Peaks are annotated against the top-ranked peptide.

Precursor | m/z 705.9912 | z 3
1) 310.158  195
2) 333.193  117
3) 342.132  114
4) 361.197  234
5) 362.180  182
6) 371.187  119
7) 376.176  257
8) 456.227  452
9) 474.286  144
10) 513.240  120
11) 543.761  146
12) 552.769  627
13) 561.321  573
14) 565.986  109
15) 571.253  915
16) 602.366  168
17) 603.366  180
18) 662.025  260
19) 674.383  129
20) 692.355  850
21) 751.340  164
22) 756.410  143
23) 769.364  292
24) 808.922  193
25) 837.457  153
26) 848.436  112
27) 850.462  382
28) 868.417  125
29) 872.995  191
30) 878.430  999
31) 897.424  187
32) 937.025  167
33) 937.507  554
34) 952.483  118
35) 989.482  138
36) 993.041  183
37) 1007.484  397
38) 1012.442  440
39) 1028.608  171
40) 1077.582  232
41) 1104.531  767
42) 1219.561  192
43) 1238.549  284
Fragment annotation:
- 361.197: y2 +WR
- 474.286: y3 +L
- 561.321: y4 +S
- 692.355: y5 +M
- 878.430: y6 +W
- 1007.484: y7 +E
- 1104.531: y8 +P
- 552.769: y8++
- 1219.561: y9 +D
- 456.227: b2 +TK[+226.0776]
- 571.253: b3 +D
- 769.364: b5 +PT
- 897.424: b6 +Q
- 1012.442: b7 +D
- 1238.549: b9 +PE
- 989.482: y7-H2O
- 543.761: y8-H2O++
- 751.340: b5-H2O
- 376.176: b5-H2O++
- 342.132: int DPE
Proposed sequence: TK[+226.0776]DPTQDPEWMSLWR (85%)
Theoretical neutral mass: 2114.9554 Da

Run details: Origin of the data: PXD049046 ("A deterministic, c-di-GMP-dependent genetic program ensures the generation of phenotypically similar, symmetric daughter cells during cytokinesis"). The sample was obtained from Myxococcus xanthus. Recorded for this sample: material: cells; treatment: biotin 100 µM and cephalexin 35 µg/ml; time: 4 h; medium: 1% CTT liquid medium; extract: streptavidin enrichment of biotinylated proteins, on-bead tryptic digest. The protease used was trypsin. Spectra from Orbitrap Exploris 480, fragmentation method HCD.